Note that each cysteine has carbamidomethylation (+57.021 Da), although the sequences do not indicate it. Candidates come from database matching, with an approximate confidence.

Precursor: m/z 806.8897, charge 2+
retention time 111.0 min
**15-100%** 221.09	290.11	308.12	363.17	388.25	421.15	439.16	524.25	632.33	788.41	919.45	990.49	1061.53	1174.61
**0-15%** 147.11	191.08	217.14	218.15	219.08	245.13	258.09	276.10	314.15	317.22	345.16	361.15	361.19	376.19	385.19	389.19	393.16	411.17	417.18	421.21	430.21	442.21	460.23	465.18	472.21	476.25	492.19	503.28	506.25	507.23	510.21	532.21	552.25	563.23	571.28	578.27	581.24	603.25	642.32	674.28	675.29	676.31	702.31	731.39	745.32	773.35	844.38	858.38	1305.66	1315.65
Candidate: YGSMIAAMGVEDAVAK
Chance of being right: 0.50
Other possibilities: YGSMLAAMGVEDAVAK (prob. 0.50)
Mass alone cannot separate the I and L versions.
Peak assignments under the best match: y1 at 147.11, int(SM-CO) at 191.08, int(MI-CO) at 217.14, y2 at 218.15, int(SM) at 219.08, b2 at 221.09, int(MI) at 245.13, int(GSM-H2O) at 258.09, int(GSM) at 276.10, b3-H2O at 290.11, b3 at 308.12, y3 at 317.22, y4 at 388.25, int(GSMI) at 389.19, a4 at 411.17, int(MGVE) at 417.18, b4-H2O at 421.15, b4 at 439.16, y9(2+) at 460.23, y5 at 503.28, a5 at 524.25, b5 at 552.25, y6 at 632.33, b7-H2O at 676.31, y7 at 731.39, y8 at 788.41, y9 at 919.45, y10 at 990.49, y11 at 1061.53, y12 at 1174.61, y13 at 1305.66

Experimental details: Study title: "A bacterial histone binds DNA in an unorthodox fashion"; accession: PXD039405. Sample details: organism: Bdellovibrio bacteriovorus; material: cells; extract: whole cell extract; method: Q Exactive, HCD, 120 min gradient. Peptides were generated by digestion with trypsin. Method used for fragmentation: HCD.